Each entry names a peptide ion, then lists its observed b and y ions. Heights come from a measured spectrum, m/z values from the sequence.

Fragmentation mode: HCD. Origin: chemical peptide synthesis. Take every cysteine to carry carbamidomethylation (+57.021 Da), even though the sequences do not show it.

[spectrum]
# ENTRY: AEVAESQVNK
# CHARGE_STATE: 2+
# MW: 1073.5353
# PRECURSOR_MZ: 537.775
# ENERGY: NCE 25
147.113  5 [y1]
201.087  100 [b2]
261.156  13 [y2]
300.155  44 [b3]
360.224  6 [y3]
371.193  13 [b4]
388.201  2 [y7(2+)]
437.735  40 [y8(2+)]
488.283  5 [y4]
500.235  7 [b5]
502.256  3 [y9(2+)]
575.315  29 [y5]
587.267  2 [b6]
704.357  45 [y6]
715.326  3 [b7]
775.394  93 [y7]
814.394  5 [b8]
874.463  69 [y8]
928.437  1 [b9]

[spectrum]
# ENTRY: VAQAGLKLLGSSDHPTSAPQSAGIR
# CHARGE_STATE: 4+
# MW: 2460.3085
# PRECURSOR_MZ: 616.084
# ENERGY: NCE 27
171.113  33 [b2]
175.119  14 [y1]
288.203  4 [y2]
299.171  19 [b3]
345.224  32 [y3]
364.706  90 [y7(2+)]
370.208  14 [b4]
416.262  31 [y4]
503.294  100 [y5]
542.791  15 [y11(2+)]
611.320  8 [y12(2+)]
631.352  19 [y6]
641.341  5 [y19(3+)]
668.409  6 [b7]
668.834  4 [y13(2+)]
682.692  8 [b21(3+)]
689.378  4 [b14(2+)]
698.043  19 [y21(3+)]
721.722  47 [y22(3+)]
728.405  27 [y7]
755.866  6 [y15(2+)]
764.408  60 [y23(3+)]
781.493  14 [b8]
784.377  53 [y16(2+)]
788.087  67 [y24(3+)]
788.428  100 [b16(2+)]
799.442  4 [y8]
831.944  13 [b17(2+)]
840.919  12 [y17(2+)]
867.463  97 [b18(2+)]
886.474  6 [y9]
897.461  17 [y18(2+)]
980.018  6 [b20(2+)]
1084.575  21 [y11]

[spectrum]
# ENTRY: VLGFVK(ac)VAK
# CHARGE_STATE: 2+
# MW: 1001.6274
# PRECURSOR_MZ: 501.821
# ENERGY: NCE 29
147.113  2 [y1]
213.160  21 [b2]
218.150  2 [y2]
270.181  7 [b3]
317.218  4 [y3]
367.234  2 [y6(2+)]
417.250  2 [b4]
452.287  4 [y8(2+)]
487.324  7 [y4]
586.392  11 [y5]
686.424  1 [b6]
733.461  7 [y6]
790.482  100 [y7]
903.566  16 [y8]

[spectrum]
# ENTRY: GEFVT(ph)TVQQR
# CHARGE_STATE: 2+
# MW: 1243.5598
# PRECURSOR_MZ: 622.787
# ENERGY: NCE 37
175.119  37 [y1]
187.071  79 [b2]
303.178  32 [y2]
334.140  59 [b3]
431.236  71 [y3]
433.208  6 [b4]
530.305  87 [y4]
631.352  100 [y5]
812.366  5 [y6]
1058.503  3 [y8]

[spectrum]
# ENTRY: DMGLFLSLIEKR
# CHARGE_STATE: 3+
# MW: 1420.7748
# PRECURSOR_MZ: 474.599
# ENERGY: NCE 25
175.119  4 [y1]
247.075  13 [b2]
303.214  2 [y2]
304.096  11 [b3]
373.232  6 [y6(2+)]
417.180  2 [b4]
429.774  14 [y7(2+)]
432.257  3 [y3]
503.308  29 [y8(2+)]
545.341  8 [y4]
559.850  6 [y9(2+)]
588.361  100 [y10(2+)]
653.881  3 [y11(2+)]
658.425  4 [y5]
745.457  20 [y6]
858.541  7 [y7]
1005.609  3 [y8]

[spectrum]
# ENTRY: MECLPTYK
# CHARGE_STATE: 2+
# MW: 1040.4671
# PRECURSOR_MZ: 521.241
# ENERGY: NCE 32
147.113  8 [y1]
261.090  26 [b2]
310.176  19 [y2]
311.184  1 [y5(2+)]
391.199  2 [y6(2+)]
411.224  7 [y3]
421.121  18 [b3]
508.277  100 [y4]
534.205  1 [b4]
621.361  20 [y5]
781.391  60 [y6]
910.434  40 [y7]

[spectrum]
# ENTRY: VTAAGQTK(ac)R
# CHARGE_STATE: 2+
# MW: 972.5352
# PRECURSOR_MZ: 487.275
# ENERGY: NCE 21
175.119  5 [y1]
201.123  55 [b2]
272.160  15 [b3]
316.180  4 [y5(2+)]
343.198  31 [b4]
345.224  8 [y2]
351.698  7 [y6(2+)]
387.217  64 [y7(2+)]
400.219  5 [b5]
437.741  41 [y8(2+)]
446.272  25 [y3]
528.278  7 [b6]
574.331  19 [y4]
629.325  1 [b7]
631.352  98 [y5]
702.389  56 [y6]
773.426  100 [y7]
874.474  13 [y8]

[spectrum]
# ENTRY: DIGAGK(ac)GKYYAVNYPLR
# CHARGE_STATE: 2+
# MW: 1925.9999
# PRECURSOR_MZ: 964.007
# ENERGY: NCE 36
175.119  28 [y1]
229.118  33 [b2]
286.140  53 [b3]
357.177  13 [b4]
385.256  43 [y3]
414.198  10 [b5]
548.319  24 [y4]
584.304  6 [b6]
641.325  2 [b7]
662.362  34 [y5]
757.412  2 [y12(2+)]
761.430  28 [y6]
785.922  2 [y13(2+)]
821.441  3 [y14(2+)]
832.468  54 [y7]
849.952  8 [y15(2+)]
932.484  8 [b9]
995.531  75 [y8]
1158.594  100 [y9]
1286.689  25 [y10]
1343.711  82 [y11]
1513.816  9 [y12]
1570.838  20 [y13]
1698.896  7 [y15]